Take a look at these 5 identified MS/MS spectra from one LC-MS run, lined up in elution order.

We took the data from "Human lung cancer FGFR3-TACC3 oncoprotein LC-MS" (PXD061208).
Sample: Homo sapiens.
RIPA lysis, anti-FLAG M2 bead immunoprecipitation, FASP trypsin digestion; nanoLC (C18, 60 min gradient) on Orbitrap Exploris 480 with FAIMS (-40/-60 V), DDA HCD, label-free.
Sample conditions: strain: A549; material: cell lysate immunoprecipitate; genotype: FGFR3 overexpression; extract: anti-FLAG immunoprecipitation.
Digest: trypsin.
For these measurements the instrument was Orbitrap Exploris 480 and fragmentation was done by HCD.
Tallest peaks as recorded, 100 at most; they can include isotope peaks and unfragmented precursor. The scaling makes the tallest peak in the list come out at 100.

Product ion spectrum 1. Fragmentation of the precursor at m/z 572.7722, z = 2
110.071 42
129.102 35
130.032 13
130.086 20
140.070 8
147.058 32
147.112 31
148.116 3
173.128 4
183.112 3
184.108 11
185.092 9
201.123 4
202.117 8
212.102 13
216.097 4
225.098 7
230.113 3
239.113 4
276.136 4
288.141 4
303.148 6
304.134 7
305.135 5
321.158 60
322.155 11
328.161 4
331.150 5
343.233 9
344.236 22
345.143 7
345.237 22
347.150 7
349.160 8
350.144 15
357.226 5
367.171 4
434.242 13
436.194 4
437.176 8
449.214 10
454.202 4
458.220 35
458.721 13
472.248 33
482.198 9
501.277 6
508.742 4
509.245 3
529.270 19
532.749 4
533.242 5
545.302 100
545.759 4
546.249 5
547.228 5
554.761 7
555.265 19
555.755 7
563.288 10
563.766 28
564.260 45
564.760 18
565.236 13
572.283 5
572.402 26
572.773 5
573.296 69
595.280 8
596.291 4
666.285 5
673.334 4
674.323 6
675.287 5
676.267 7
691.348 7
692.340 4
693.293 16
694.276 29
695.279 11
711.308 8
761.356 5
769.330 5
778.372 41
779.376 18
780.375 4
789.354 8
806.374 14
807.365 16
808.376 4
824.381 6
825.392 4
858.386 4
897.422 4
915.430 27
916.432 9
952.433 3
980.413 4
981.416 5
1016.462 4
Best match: QTHSQELC[+71.0371]K (prob. 0.90)
Measured neutral mass: 1143.530 Da
Ions assigned: 321.158 = y2; 564.260 = precursor-NH3 2+; 110.071 = H immonium; 778.372 = y6; 458.220 = y7 2+; 129.102 = y1-H2O; 147.112 = y1; 694.276 = b6-NH3; 563.766 = precursor-H2O 2+; 915.430 = y7; 130.086 = y1-NH3; 564.760 = precursor-NH3 2+ isotope; 779.376 = y6 isotope; 807.365 = b7-NH3; 693.293 = b6-H2O; 350.144 = b3-NH3; 806.374 = b7-H2O; 458.721 = y7 2+ isotope; 212.102 = b2-H2O; 565.236 = b5-NH3; 434.242 = y3; 695.279 = b6-NH3 isotope; 449.214 = y7-H2O 2+; 563.288 = y4; 482.198 = HSQE internal; 916.432 = y7 isotope; 437.176 = b4-NH3; 349.160 = b3-H2O; 202.117 = a2; 711.308 = b6; 691.348 = y5; 347.150 = b6-H2O 2+; 304.134 = y2-NH3; 225.098 = HS internal; 303.148 = y2-H2O; 824.381 = b7; 572.773 = precursor 2+; 454.202 = b4; 673.334 = y5-H2O; 508.742 = y8 2+; 216.097 = SQ internal; 239.113 = TH internal; 897.422 = y7-H2O; 436.194 = b4-H2O; 808.376 = b7-NH3 isotope; 780.375 = y6 2nd isotope; 980.413 = b8-H2O; 367.171 = b3; 230.113 = b2; 509.245 = y8 2+ isotope; 148.116 = y1 isotope

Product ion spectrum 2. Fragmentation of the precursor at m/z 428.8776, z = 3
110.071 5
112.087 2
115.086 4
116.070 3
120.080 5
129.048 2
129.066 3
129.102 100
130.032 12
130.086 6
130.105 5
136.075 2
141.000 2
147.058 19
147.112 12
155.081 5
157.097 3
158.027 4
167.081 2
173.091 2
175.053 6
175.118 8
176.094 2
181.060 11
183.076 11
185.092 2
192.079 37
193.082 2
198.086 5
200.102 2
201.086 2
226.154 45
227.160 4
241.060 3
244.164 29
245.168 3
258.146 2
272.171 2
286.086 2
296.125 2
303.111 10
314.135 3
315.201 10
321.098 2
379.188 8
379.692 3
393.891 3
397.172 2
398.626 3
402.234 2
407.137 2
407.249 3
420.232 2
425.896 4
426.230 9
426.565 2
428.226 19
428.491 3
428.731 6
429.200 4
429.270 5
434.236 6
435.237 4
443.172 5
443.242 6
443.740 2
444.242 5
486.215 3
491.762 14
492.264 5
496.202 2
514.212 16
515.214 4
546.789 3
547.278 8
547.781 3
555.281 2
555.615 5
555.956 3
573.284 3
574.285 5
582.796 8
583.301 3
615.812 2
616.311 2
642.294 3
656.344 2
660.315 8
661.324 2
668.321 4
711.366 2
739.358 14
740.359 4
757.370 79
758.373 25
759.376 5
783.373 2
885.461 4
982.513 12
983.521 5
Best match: C[+71.0371]QPKPSEEAPK (prob. 0.90)
Measured neutral mass: 1283.611 Da
Ions assigned: 129.102 = y1-H2O; 757.370 = y7; 226.154 = y2-H2O; 244.164 = y2; 758.373 = y7 isotope; 147.058 = a1; 514.212 = PSEEA internal; 491.762 = y9 2+; 739.358 = y7-H2O; 147.112 = y1; 982.513 = y9; 303.111 = b2; 315.201 = y3; 426.230 = y4-H2O; 379.188 = y7 2+; 660.315 = y6; 547.278 = y10-NH3 2+; 130.086 = y1-NH3; 759.376 = y7 2nd isotope; 492.264 = y9 2+ isotope; 983.521 = y9 isotope; 443.172 = PSEE internal; 130.105 = y1-H2O isotope; 668.321 = PKPSEE internal; 227.160 = y2-H2O isotope; 515.214 = PSEEA internal isotope; 740.359 = y7-H2O isotope; 885.461 = y8; 573.284 = y5; 546.789 = y10-H2O 2+; 547.781 = y10-NH3 2+ isotope; 245.168 = y2 isotope; 379.692 = y7 2+ isotope; 314.135 = PSE internal; 296.125 = PSE-H2O internal; 286.086 = b2-NH3; 555.281 = y5-H2O; 661.324 = y6 isotope

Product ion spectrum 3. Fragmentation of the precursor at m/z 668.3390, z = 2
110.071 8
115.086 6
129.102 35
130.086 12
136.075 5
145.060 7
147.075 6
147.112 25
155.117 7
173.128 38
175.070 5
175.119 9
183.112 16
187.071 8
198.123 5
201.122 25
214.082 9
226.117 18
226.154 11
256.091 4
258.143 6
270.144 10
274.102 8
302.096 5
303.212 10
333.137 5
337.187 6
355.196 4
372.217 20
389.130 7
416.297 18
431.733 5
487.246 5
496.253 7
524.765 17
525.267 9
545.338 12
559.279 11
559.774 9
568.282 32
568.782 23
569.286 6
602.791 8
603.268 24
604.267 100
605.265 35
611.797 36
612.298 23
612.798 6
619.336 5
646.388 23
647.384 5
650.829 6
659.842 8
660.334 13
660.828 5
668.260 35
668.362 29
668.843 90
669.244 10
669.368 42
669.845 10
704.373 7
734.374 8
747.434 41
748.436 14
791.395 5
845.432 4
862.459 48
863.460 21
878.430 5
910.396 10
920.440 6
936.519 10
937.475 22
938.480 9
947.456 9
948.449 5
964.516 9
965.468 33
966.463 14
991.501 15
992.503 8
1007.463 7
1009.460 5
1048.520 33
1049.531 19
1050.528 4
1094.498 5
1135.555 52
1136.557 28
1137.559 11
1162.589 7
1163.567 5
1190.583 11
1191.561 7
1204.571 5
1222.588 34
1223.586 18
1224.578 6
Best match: LSSGEDTTELRK (prob. 0.99)
Chemical formula: C54H94N16O23
Calculated mass: 1334.6678 Da
Bonds covered: 11 of 11
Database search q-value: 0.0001
Measured neutral mass: 1334.663 Da
Ions assigned: 1135.555 = y10; 862.459 = y7; 747.434 = y6; 173.128 = a2; 611.797 = y11 2+; 129.102 = y1-H2O; 1222.588 = y11; 1048.520 = y9; 568.282 = y10 2+; 1136.557 = y10 isotope; 147.112 = y1; 201.122 = b2; 568.782 = y10 2+ isotope; 612.298 = y11 2+ isotope; 646.388 = y5; 863.460 = y7 isotope; 1049.531 = y9 isotope; 416.297 = y3; 1223.586 = y11 isotope; 524.765 = y9 2+; 183.112 = b2-H2O; 991.501 = y8; 748.436 = y6 isotope; 130.086 = y1-NH3; 545.338 = y4; 1137.559 = y10 2nd isotope; 559.279 = y10-H2O 2+; 303.212 = y2; 270.144 = b3-H2O; 525.267 = y9 2+ isotope; 187.071 = GE internal; 274.102 = SGE internal; 992.503 = y8 isotope; 602.791 = y11-H2O 2+; 145.060 = SG internal; 496.253 = y8 2+; 389.130 = SGED internal; 612.798 = y11 2+ 2nd isotope; 147.075 = SS-CO internal; 569.286 = y10 2+ 2nd isotope; 487.246 = y8-H2O 2+; 431.733 = y7 2+; 1204.571 = y11-H2O; 302.096 = GED internal; 175.070 = SS internal; 845.432 = y7-NH3; 256.091 = SGE-H2O internal; 1050.528 = y9 2nd isotope

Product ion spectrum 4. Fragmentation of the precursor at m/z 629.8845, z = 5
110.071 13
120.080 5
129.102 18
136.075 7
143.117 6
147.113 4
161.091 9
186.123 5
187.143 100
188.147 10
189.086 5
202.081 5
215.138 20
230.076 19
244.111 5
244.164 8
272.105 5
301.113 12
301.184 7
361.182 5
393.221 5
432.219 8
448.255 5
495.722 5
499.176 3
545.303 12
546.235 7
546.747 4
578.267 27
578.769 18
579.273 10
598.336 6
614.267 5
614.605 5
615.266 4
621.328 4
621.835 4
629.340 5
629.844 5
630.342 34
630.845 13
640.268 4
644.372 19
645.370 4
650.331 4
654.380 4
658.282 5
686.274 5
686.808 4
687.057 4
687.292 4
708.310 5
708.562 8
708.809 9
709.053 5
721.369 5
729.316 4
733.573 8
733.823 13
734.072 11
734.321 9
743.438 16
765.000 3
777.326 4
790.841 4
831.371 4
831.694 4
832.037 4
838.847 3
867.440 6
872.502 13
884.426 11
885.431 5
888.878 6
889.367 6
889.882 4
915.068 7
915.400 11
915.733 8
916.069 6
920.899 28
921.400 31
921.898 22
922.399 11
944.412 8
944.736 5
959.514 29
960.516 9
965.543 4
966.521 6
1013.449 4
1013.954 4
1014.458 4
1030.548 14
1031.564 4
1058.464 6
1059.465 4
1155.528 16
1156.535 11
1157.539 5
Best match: TLTSGGHAEHEGKPYC[+71.0371]NHPC[+71.0371]YAAMFGPK (prob. 0.90)
Measured neutral mass: 3144.386 Da
Ions assigned: 187.143 = a2; 921.400 = y15 2+ isotope; 920.899 = y15 2+; 578.267 = y10 2+; 921.898 = y15 2+ 2nd isotope; 215.138 = b2; 129.102 = y1-H2O; 578.769 = y10 2+ isotope; 1155.528 = y10; 110.071 = H immonium; 1156.535 = y10 isotope; 915.400 = y24 3+ isotope; 922.399 = y15 2+ 3rd isotope; 884.426 = y8; 579.273 = y10 2+ 2nd isotope; 188.147 = a2 isotope; 161.091 = TS-CO internal; 915.733 = y24 3+ 2nd isotope; 244.164 = y2; 915.068 = y24 3+; 301.184 = y3; 136.075 = Y immonium; 1058.464 = y9; 916.069 = y24 3+ 3rd isotope; 448.255 = y4; 721.369 = y7; 361.182 = y7 2+; 202.081 = SGG internal; 885.431 = y8 isotope; 120.080 = F immonium; 614.605 = y15 3+ isotope; 272.105 = PC[+71.0371] internal; 614.267 = y15 3+; 244.111 = PC[+71.0371]-CO internal; 189.086 = TS internal; 1157.539 = y10 2nd isotope; 186.123 = GK internal; 831.371 = y21 3+; 790.841 = y13 2+; 1059.465 = y9 isotope; 1013.954 = y17 2+ isotope; 1013.449 = y17 2+; 650.331 = y6; 147.113 = y1; 1014.458 = y17 2+ 2nd isotope
Probable co-eluting peptide: NDASEVVLAGER, charge 2, m/z 630.31; its peaks: 230.076 = b2; 301.113 = b3; 432.219 = y4; 545.303 = y5; 644.372 = y6; 743.438 = y7; 959.514 = y9; 1030.548 = y10

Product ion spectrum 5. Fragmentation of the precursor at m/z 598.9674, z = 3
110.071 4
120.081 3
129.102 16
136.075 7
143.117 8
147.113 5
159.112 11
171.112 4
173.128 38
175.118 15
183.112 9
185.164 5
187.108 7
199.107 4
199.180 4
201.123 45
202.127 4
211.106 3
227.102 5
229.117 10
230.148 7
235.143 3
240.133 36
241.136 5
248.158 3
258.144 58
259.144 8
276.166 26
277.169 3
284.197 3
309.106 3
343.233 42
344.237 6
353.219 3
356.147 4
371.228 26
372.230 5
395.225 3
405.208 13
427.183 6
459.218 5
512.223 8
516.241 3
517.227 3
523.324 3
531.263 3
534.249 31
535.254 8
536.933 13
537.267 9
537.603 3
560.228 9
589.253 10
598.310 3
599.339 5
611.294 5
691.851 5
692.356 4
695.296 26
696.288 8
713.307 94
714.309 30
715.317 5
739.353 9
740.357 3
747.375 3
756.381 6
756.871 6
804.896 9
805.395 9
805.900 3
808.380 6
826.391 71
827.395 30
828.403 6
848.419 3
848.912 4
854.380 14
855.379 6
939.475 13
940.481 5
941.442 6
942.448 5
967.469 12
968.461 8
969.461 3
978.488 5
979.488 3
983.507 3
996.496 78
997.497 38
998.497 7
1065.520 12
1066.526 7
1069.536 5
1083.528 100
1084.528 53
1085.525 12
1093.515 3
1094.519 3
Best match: VSPEEAIKC[+71.0371]EDKFTK (prob. 0.90)
Measured neutral mass: 1793.880 Da
Ions assigned: 129.102 = y1-H2O; 536.933 = y13 3+; 159.112 = a2; 804.896 = y13 2+; 805.395 = y13 2+ isotope; 537.267 = y13 3+ isotope; 187.108 = b2; 230.148 = y2-H2O; 756.381 = y12 2+; 941.442 = y7; 1069.536 = y8; 691.851 = y11 2+; 942.448 = y7 isotope; 147.113 = y1; 692.356 = y11 2+ isotope; 805.900 = y13 2+ 2nd isotope; 248.158 = y2; 120.081 = F immonium; 537.603 = y13 3+ 2nd isotope; 395.225 = y3; 523.324 = y4; 848.419 = y14 2+; 747.375 = y12-H2O 2+